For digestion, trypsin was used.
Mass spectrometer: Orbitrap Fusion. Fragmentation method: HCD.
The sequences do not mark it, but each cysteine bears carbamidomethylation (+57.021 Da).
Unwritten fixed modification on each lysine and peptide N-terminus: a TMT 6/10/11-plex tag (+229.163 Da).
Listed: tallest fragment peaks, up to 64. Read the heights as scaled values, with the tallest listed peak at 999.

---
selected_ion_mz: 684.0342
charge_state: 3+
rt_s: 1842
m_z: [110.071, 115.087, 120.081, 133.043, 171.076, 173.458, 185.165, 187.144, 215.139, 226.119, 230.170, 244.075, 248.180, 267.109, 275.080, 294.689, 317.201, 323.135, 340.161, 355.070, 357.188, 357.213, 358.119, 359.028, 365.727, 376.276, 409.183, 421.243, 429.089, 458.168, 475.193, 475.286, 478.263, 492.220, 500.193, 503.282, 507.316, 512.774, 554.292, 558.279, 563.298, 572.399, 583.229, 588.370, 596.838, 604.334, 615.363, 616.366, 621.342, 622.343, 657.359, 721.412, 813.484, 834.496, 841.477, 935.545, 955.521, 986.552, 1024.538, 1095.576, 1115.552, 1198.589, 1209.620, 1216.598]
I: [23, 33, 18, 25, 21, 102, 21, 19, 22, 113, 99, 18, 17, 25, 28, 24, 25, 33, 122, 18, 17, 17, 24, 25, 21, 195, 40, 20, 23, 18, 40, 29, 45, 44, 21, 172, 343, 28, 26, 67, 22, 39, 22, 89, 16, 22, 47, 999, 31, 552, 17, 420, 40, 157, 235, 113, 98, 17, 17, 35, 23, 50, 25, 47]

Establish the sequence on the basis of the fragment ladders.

The precursor at m/z 684.0342 with charge 3+ has a neutral mass of 2049.081 Da.

y series, read from the C-terminus, starting from water plus a proton (19.018):
y1 376.276: +357.258 = K(+229.16)
y2 507.316: +131.040 = M
y3 622.343: +115.027 = D
y4 721.412: +99.069 = V
y5 834.496: +113.084 = L/I
y6 935.545: +101.049 = T
y7 1095.576: +160.031 = C(+57.02)
y8 1209.620: +114.044 = N
From the last y ion to the whole peptide (MH+): 840.47 = an unassigned stretch

b ions read from the N-terminal end; the starting point is a proton (1.007):
b1 317.201: +316.194 = S with the terminal +229.16
b2 503.282: +186.081 = W
b3 616.366: +113.084 = L/I
b5 841.477: +225.111 = a gap that may be P + Q (this step gives no order)
b6 955.521: +114.044 = N
b7 1115.552: +160.031 = C(+57.02)
b8 1216.598: +101.046 = T

So far the sequence reads SWL[225.111 Da]NCTLVDMK, with masses in place of the unread parts. L is written for L/I.

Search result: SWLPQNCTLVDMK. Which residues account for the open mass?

The gap of 225.111 is PQ, calculated 225.111.
Total: 2049.079 Da calculated, 2049.081 Da from the precursor.

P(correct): 99%
Ions assigned: [(376.276, "y1"), (507.316, "y2"), (622.343, "y3"), (721.412, "y4"), (834.496, "y5"), (935.545, "y6"), (1095.576, "y7"), (1209.620, "y8"), (317.201, "b1"), (503.282, "b2"), (616.366, "b3"), (841.477, "b5"), (955.521, "b6"), (1115.552, "b7"), (1216.598, "b8"), (604.334, "y3-H2O"), (1198.589, "b8-H2O"), (475.286, "a2"), (588.370, "a3"), (813.484, "a5"), (187.144, "internal TL-CO"), (215.139, "internal TL"), (226.119, "internal PQ"), (275.080, "internal NC"), (340.161, "internal PQN"), (500.193, "internal PQNC"), (133.043, "immonium C(cam)"), (230.170, "intact tag")]